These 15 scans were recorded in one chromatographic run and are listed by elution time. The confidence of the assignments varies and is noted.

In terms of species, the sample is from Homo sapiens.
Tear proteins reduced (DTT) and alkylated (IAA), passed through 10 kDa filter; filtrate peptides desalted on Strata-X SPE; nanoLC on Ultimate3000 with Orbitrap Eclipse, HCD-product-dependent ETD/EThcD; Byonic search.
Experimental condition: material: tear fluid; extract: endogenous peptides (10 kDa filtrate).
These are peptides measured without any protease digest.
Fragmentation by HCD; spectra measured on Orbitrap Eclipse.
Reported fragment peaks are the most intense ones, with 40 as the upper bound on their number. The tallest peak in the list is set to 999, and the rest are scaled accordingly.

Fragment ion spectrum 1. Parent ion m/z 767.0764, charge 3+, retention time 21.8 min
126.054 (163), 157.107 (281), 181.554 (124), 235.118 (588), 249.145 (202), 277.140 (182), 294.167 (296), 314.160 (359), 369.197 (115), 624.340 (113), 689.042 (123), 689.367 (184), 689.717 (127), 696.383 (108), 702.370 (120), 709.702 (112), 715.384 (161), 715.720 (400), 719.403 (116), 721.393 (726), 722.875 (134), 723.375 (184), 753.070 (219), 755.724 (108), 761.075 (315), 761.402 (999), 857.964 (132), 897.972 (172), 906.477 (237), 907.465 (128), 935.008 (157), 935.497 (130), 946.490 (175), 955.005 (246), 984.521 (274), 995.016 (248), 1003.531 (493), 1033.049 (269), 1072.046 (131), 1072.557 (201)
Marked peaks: nothing assigned
Peptide call: not identified

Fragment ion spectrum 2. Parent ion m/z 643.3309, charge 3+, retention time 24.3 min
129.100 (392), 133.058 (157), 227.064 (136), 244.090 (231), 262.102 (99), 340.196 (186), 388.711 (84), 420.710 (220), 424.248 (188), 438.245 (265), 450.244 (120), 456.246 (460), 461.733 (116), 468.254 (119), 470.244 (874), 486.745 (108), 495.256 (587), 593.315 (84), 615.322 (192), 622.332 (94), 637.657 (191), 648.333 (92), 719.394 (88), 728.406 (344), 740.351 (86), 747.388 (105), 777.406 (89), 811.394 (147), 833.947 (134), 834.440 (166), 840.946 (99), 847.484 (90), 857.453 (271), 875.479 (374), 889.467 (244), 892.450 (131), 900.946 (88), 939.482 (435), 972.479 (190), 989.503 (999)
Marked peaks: y1 +N 133.058, y2 +E 262.102, y8 892.450, y9 +P 989.503, y9++ 495.256, b9++ 420.710, b10 +V 939.482, b10++ 470.244, b16++ 777.406, b17++ +I 833.947, y2-H2O 244.090, y9-NH3 972.479, y9-NH3++ 486.745, b8-CH4SO 719.394, b10-CH4SO 875.479, b10-NH3++ 461.733, b18-H2O++ 889.467, precursor-NH3+++ 637.657, internal PGGK 340.196, internal PGGKQ 468.254, internal PGGKQF 615.322
Peptide call: KAGKGM[Oxidation]HGGVPGGKQFIEN
ID confidence: 0.90
Monoisotopic mass: 1926.9734 Da; Intensity explained: 64%; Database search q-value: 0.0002; Order taken from the database: K1-G9, G12-F16

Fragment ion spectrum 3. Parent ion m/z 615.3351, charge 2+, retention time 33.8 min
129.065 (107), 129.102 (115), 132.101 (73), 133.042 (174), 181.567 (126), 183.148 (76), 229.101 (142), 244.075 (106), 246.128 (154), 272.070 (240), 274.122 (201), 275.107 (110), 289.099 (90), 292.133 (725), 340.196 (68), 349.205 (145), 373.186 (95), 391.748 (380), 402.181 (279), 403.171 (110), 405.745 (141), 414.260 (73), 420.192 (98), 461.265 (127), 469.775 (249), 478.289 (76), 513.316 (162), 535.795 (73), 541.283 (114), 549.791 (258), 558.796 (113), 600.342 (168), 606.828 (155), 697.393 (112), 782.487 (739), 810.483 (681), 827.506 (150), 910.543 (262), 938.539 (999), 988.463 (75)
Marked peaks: y1 +I 132.101, y2 +C[Carbamidomethyl] 292.133, y3 +Q 420.192, y9++ 558.796, b4 513.316, b5 +S 600.342, b6 +P 697.393, b6++ 349.205, b7 +I 810.483, b7++ 405.745, b8 +Q 938.539, b8++ 469.775, b9++ +C[Carbamidomethyl] 549.791, y2-H2O 274.122, y3-H2O 402.181, b6-H2O++ 340.196, b8-NH3++ 461.265, b9-NH3++ 541.283, a7 782.487, a8 910.543, precursor-NH3++ 606.828, internal QC[Carbamidomethyl] 289.099, immonium C(cam) 133.042
Peptide call: IKRDSPIQC[Carbamidomethyl]I
ID confidence: 0.99
Monoisotopic mass: 1228.6598 Da; Intensity explained: 74%; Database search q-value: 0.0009; Order taken from the database: K2-D4

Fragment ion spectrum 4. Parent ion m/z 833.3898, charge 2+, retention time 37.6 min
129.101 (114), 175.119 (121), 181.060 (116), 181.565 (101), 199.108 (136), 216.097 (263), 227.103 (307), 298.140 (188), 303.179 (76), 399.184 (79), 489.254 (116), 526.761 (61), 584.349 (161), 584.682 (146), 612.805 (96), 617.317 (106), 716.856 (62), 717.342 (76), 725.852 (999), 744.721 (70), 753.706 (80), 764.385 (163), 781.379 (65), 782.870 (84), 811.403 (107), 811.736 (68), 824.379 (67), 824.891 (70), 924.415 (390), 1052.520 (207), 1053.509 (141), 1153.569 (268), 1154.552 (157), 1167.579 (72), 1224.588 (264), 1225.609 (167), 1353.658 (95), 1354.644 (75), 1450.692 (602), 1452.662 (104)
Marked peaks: y1 +R 175.119, y2 +Q 303.179, y3 +W 489.254, y4 +Q 617.317, y5 +F 764.385, y6 +C[Carbamidomethyl] 924.415, y7 +K 1052.520, y7++ 526.761, y8 +T 1153.569, y9 +A 1224.588, y9++ 612.805, y10 +E 1353.658, y11 +P 1450.692, y11++ 725.852, b2 +SQ 216.097, y11-H2O++ 716.856, y11-NH3++ 717.342, y12-NH3++ 781.379, precursor-H2O++ 824.379, precursor-NH3++ 824.891, internal PE-CO 199.108, internal PE 227.103, internal PEA 298.140
Peptide call: SQPEATKC[Carbamidomethyl]FQWQR
ID confidence: 0.99
Monoisotopic mass: 1664.7729 Da; Intensity explained: 72%; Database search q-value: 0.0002; Order taken from the database: S1-Q2

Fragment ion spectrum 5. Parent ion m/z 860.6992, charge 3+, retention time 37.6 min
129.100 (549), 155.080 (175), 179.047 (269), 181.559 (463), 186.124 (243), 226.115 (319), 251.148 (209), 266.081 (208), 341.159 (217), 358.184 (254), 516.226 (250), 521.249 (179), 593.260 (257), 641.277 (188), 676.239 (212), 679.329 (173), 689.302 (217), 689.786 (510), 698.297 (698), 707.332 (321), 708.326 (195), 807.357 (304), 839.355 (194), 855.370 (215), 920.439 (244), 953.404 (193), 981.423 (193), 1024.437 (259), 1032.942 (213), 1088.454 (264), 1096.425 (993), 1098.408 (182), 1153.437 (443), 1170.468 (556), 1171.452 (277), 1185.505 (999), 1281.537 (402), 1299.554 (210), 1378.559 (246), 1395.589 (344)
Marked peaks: nothing assigned
Peptide call: none found

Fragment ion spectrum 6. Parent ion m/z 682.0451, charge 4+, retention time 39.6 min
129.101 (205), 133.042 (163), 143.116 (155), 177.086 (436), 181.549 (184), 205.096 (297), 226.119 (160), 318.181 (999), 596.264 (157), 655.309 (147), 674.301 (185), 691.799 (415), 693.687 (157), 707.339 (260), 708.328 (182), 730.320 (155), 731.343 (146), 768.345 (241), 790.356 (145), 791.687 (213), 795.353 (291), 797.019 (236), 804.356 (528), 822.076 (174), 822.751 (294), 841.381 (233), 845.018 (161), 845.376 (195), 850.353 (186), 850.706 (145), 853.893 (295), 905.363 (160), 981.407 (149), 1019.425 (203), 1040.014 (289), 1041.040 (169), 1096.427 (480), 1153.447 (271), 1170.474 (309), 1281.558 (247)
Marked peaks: y2 +SA 177.086, y6 674.301, y8 +AC[Carbamidomethyl] 905.363, b5 707.339, b7 +C[Carbamidomethyl]N 981.407, b8 +D 1096.427, b9 +G 1153.447, b10 +K 1281.558, b11++ +T 691.799, b14++ +PGA 804.356, b15++ +V 853.893, b19+++ 730.320, b21+++ +LS 797.019, b22+++ +C[Carbamidomethyl] 850.353, b14-H2O++ 795.353, b15-NH3++ 845.376, internal PGA 226.119, immonium C(cam) 133.042
Peptide call: NSRYWC[Carbamidomethyl]NDGKTPGAVNAC[Carbamidomethyl]HLSC[Carbamidomethyl]SA
ID confidence: 0.99
Monoisotopic mass: 2724.1591 Da; Intensity explained: 48%; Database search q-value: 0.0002; Order taken from the database: N1-W5, C6-N7, P12-A14, A17-C18, L20-S21, S23-A24

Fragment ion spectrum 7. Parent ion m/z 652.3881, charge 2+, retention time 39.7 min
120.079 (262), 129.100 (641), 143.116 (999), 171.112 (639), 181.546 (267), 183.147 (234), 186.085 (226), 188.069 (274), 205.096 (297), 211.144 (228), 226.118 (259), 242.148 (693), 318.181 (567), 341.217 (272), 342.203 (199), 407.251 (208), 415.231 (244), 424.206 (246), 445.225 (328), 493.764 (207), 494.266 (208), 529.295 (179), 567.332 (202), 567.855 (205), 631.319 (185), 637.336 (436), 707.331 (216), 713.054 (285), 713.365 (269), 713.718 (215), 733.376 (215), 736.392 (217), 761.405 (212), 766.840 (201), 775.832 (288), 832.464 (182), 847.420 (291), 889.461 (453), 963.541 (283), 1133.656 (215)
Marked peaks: y4 494.266, y7 +KGG 736.392, y9 +VK 963.541, y11 +AV 1133.656, y11++ 567.332, b2 +AV 171.112, b3 +A 242.148, b4 +V 341.217, a2 143.116, immonium F 120.079
Peptide call: AVAVVKKGGSFQL
ID confidence: 0.90
Monoisotopic mass: 1302.7660 Da; Intensity explained: 33%; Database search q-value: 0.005; Order taken from the database: A1-V2, V5-K6, K7-G9, S10-L13

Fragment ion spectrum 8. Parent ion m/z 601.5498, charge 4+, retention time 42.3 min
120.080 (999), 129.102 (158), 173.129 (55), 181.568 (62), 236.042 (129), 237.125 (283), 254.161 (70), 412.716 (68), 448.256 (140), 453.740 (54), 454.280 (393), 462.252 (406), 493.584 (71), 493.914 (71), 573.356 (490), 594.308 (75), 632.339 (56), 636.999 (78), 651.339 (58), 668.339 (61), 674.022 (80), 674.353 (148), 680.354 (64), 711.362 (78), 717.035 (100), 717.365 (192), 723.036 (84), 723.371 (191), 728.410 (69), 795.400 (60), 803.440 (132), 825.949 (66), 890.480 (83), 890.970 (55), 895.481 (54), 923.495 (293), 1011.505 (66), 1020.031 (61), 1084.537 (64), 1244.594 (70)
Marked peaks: y2 +FA 237.125, b9++ 412.716, b10 +V 923.495, b10++ 462.252, b17++ 825.949, b18++ +E 890.480, b22+++ 723.036, b3-H2O++ 120.080, b10-NH3++ 453.740, b22+++ M+1 723.371
Peptide call: KAGKGMHGGVPGGKQFIENGSEFA
ID confidence: 0.60

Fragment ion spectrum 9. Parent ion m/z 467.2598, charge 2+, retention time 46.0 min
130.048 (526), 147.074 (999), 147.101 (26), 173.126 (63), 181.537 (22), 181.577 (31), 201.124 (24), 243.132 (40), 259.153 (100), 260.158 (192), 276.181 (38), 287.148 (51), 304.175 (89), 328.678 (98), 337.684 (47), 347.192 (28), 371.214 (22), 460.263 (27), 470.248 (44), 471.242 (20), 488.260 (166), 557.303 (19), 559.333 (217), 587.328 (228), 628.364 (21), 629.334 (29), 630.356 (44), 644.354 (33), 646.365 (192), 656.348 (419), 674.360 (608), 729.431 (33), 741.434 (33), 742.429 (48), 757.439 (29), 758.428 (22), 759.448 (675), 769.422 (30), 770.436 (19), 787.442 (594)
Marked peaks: y1 +Q 147.074, y2 +L 260.158, y3 +S 347.192, b2 +RF 304.175, b4 +PS 488.260, b5 +V 587.328, b6 +S 674.360, b6++ 337.684, b7 +L 787.442, y1-NH3 130.048, y2-NH3 243.132, b2-NH3 287.148, b4-H2O 470.248, b6-H2O 656.348, b6-H2O++ 328.678, b7-H2O 769.422, a2 276.181, a4 460.263, a5 559.333, a6 646.365, a7 759.448, internal SL-CO 173.126, internal SL 201.124
Peptide call: RFPSVSLQ
ID confidence: 0.99
Monoisotopic mass: 932.5080 Da; Intensity explained: 91%; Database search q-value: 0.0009; Order taken from the database: R1-F2, P3-S4

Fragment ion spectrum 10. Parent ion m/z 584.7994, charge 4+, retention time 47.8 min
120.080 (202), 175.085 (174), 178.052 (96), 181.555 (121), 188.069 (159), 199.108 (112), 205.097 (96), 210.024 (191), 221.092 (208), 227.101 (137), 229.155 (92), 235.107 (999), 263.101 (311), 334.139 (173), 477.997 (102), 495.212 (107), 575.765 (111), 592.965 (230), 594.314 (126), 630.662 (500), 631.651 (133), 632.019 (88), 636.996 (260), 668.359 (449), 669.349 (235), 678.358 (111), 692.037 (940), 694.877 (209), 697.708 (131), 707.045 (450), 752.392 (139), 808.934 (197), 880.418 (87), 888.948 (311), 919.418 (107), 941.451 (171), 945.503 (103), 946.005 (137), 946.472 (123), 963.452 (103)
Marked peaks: y8 919.418, y12++ 694.877, y13++ +D 752.392, y14++ +L 808.934, y15++ +C[Carbamidomethyl] 888.948, y15+++ 592.965, y16++ +L 945.503, y16+++ 630.662, y17+++ +L 668.359, y18+++ +A 692.037, b2 +DF 263.101, b3 +A 334.139, a2 235.107, immonium F 120.080, y16++ M+1 946.005
Peptide call: DFALLC[Carbamidomethyl]LDGKRKPVTEARSC[Carbamidomethyl]
ID confidence: 0.90
Monoisotopic mass: 2335.1777 Da; Intensity explained: 57%; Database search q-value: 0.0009; Order taken from the database: D1-F2, G9-K12, P13-C20

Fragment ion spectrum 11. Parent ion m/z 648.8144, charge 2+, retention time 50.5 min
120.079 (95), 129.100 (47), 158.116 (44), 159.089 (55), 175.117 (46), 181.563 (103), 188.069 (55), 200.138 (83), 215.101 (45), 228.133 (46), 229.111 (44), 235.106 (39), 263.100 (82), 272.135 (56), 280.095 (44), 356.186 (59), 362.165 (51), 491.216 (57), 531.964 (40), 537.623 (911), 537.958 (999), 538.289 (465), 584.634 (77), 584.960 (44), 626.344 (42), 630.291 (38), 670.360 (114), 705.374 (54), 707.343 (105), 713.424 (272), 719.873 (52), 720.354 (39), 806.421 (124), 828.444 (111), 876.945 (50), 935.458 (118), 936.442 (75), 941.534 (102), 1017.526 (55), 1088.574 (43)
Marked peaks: y2 +C[Carbamidomethyl]T 280.095, y6 707.343, y7 +V 806.421, y8 +E 935.458, b2 +FD 263.100, b3 +V 362.165, b4 +E 491.216, b9 1017.526, a2 235.106, immonium F 120.079
Peptide call: FDVEVGRTIC[Carbamidomethyl]T
ID confidence: 0.99
Monoisotopic mass: 1295.6180 Da; Intensity explained: 15%; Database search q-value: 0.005; Order taken from the database: F1-D2, G6-I9, C10-T11

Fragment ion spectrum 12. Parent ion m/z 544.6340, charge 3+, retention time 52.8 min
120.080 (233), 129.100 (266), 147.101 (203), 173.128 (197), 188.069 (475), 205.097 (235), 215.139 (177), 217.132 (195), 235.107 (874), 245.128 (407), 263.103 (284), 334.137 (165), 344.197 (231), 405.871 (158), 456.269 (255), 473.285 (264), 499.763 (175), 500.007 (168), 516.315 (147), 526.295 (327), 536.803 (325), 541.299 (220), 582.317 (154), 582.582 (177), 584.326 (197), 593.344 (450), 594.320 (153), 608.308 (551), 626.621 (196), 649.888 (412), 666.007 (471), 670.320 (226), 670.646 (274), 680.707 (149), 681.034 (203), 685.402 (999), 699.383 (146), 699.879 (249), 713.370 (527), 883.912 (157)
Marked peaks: y2 +PV 215.139, y9++ 536.803, y10++ +L 593.344, y11++ +L 649.888, y12++ +A 685.402, b2 +DF 263.103, b3 +A 334.137, y10-H2O++ 584.326, a2 235.107, immonium F 120.080
Peptide call: DFALLC[Carbamidomethyl]LDGKRKPV
ID confidence: 0.90
Monoisotopic mass: 1630.8865 Da; Intensity explained: 35%; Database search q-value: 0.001; Order taken from the database: D1-F2, C6-K12, P13-V14

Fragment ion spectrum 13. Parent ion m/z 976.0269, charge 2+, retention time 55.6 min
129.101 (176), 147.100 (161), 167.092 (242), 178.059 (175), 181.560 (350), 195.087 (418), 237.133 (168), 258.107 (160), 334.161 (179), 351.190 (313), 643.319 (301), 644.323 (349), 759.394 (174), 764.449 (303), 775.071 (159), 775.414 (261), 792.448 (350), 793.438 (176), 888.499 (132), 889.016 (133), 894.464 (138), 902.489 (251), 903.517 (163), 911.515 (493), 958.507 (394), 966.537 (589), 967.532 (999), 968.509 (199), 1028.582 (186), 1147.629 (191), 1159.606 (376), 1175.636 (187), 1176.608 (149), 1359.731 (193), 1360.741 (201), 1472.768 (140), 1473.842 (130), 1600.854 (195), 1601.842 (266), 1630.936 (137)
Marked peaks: y7 759.394, y10 +PRF 1159.606, y12 +SL 1359.731, y14 +QL 1600.854, b2 +GH 195.087, b3 +R 351.190, b7 792.448, b16++ 902.489, y2-H2O 258.107, y6-H2O 644.323, b3-NH3 334.161, b7-NH3 775.414, b9-NH3 1028.582, b10-NH3 1175.636, a2 167.092, a7 764.449, precursor-NH3++ 967.532, y12 M+1 1360.741
Peptide call: GHRQLSLPRFPSVSLQE
ID confidence: 0.90
Monoisotopic mass: 1950.0435 Da; Intensity explained: 52%; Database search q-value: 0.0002; Order taken from the database: G1-H2, Q4-L5, S6-L7, P8-F10, P11-Q16

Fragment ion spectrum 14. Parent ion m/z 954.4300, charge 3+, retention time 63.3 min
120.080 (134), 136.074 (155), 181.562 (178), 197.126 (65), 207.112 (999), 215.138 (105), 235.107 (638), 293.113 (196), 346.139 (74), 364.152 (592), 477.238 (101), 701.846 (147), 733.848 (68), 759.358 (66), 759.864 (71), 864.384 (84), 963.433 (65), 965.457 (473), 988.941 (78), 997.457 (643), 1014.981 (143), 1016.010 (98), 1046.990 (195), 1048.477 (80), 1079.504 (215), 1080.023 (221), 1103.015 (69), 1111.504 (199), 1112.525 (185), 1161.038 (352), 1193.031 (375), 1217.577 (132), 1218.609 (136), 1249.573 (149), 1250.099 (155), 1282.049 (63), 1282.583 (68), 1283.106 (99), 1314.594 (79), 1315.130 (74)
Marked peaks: y8 963.433, y12++ 733.848, y16++ 997.457, y17++ +V 1046.990, y18++ +E 1111.504, y19++ +Y 1193.031, y20++ +I 1249.573, b2 +SF 235.107, b3 +E 364.152, b4 +I 477.238, b8 965.457, y12-CH4SO++ 701.846, y16-NH3++ 988.941, y17-CH4SO++ 1014.981, y18-CH4SO++ 1079.504, y19-CH4SO++ 1161.038, y20-CH4SO++ 1217.577, b3-H2O 346.139, a2 207.112, internal YE 293.113, immonium F 120.080, immonium Y 136.074
Peptide call: SFEIYEVPWEDRM[Oxidation]SLVNSRC[Carbamidomethyl]QEA
ID confidence: 0.90
Monoisotopic mass: 2860.2796 Da; Intensity explained: 76%; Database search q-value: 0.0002; Order taken from the database: S1-F2, W9-D11, R12-L15, V16-A23

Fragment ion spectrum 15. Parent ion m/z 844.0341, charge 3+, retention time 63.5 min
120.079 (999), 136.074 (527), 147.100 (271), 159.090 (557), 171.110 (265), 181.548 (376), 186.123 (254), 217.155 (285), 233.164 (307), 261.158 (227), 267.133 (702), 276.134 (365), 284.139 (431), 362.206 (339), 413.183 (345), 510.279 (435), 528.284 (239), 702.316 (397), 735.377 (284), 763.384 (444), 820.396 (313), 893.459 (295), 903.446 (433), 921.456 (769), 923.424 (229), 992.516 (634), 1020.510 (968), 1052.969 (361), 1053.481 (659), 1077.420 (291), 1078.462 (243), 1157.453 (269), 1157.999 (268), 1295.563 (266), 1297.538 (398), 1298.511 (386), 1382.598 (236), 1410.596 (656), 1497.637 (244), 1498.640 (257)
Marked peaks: y2 +VV 217.155, b6 763.384, b7 +G 820.396, b8 +T 921.456, b9 +V 1020.510, b11 +C[Carbamidomethyl]D 1295.563, b12 +D 1410.596, b13 +S 1497.637, b20++ 1157.453, b8-H2O 903.446, a8 893.459, a9 992.516, a12 1382.598, immonium Y 136.074, immonium W 159.090, b13 M+1 1498.640
Peptide call: LYRGSWGTVC[Carbamidomethyl]DDSWDTNDANVV
ID confidence: 0.90
Monoisotopic mass: 2529.0867 Da; Intensity explained: 44%; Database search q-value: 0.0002; Order taken from the database: L1-W6, C10-D11, W14-N20